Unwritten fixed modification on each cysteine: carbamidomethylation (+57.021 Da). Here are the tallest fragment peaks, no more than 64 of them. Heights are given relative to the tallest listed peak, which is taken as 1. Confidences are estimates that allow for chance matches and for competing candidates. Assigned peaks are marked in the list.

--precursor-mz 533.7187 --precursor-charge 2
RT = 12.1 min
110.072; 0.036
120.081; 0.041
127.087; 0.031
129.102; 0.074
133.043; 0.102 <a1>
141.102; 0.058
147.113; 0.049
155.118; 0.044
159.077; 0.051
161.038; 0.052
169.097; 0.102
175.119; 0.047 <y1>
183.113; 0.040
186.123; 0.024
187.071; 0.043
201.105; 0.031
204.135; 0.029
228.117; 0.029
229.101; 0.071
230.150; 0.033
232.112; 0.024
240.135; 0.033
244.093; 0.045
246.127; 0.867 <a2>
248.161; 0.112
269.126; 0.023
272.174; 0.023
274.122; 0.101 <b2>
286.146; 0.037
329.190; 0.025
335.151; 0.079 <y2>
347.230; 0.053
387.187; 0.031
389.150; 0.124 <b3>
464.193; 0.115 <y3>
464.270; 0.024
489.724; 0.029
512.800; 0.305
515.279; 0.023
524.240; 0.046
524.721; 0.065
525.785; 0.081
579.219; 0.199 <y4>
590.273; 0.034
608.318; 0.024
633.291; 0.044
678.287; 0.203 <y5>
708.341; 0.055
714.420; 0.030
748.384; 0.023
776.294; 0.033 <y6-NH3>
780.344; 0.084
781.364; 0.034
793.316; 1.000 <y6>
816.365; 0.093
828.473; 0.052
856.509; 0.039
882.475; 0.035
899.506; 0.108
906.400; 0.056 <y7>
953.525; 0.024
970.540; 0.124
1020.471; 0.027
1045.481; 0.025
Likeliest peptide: CIDVDECR [tentative]; else CLDVDECR [tentative]

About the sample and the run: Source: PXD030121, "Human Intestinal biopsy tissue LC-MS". Material from Homo sapiens was analysed. Sample details: material: colon biopsy tissue; clinical group: severe ulcerative colitis; treatment: none (no infliximab history). Digestion of the proteins employed trypsin. Which instrument and fragmentation? Orbitrap Exploris 480 and HCD.